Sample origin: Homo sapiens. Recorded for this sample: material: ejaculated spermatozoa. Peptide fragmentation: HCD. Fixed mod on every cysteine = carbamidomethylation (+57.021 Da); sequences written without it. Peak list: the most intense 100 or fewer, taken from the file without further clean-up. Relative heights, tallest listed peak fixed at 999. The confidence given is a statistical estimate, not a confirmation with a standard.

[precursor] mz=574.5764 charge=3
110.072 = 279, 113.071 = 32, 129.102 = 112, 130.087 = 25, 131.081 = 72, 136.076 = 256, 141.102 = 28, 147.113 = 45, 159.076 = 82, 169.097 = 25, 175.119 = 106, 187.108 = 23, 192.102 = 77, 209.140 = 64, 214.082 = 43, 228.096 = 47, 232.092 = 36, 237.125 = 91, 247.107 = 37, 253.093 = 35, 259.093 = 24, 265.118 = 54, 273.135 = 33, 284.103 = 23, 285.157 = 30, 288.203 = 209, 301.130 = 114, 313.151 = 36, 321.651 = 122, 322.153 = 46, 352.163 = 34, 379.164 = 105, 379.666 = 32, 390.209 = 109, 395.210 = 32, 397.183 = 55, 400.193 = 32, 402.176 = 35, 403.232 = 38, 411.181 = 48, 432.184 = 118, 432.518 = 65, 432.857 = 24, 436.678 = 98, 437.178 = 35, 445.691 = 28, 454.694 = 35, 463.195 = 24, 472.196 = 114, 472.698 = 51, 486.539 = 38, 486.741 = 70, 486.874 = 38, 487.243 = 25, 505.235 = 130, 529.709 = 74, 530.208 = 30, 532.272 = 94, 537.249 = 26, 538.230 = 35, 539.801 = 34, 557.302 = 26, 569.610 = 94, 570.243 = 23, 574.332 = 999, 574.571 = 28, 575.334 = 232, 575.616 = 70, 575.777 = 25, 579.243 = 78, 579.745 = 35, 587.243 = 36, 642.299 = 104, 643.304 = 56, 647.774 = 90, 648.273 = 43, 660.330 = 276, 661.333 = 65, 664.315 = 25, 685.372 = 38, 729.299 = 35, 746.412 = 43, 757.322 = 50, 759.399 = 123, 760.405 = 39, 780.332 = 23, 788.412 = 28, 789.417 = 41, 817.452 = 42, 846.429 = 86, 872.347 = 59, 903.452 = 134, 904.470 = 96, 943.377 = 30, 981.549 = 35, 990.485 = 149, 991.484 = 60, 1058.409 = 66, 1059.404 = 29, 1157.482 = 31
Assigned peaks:
- 110.072: H immonium
- 136.076: Y immonium
- 175.119: y1
- 237.125: a2
- 247.107: b2-H2O
- 265.118: b2
- 321.651: y5^2
- 322.153: y5^2 iso1
- 352.163: internal HVD
- 379.164: y6^2
- 379.666: y6^2 iso1
- 390.209: y3
- 402.176: internal TYH
- 432.184: y11^3
- 432.518: y11^3 iso1
- 436.678: y7^2
- 437.178: y7^2 iso1
- 463.195: y8-H2O^2
- 472.196: y8^2
- 472.698: y8^2 iso1
- 486.539: y12^3
- 486.874: y12^3 iso1
- 505.235: y4
- 529.709: y9^2
- 530.208: y9^2 iso1
- 570.243: y10-H2O^2
- 579.243: y10^2
- 579.745: y10^2 iso1
- 642.299: y5
- 643.304: y5 iso1
- 647.774: y11^2
- 648.273: y11^2 iso1
- 729.299: y12^2
- 757.322: y6
- 872.347: y7
- 943.377: y8
- 1058.409: y9
- 1059.404: y9 iso1
- 1157.482: y10
Possible identities:
#1 YTYHVDAN(+0.98)DHDQSR (99%)
Theoretical neutral mass: 1720.7077 Da | Mass error: -0.2 ppm | Share of listed intensity explained: 38% | Bond coverage: 11 of 13 | Protein: Semenogelin-1 (SEMG1, P04279) | Residues: 67-80 | Taxon: Homo sapiens | Observed mass: 1720.707 Da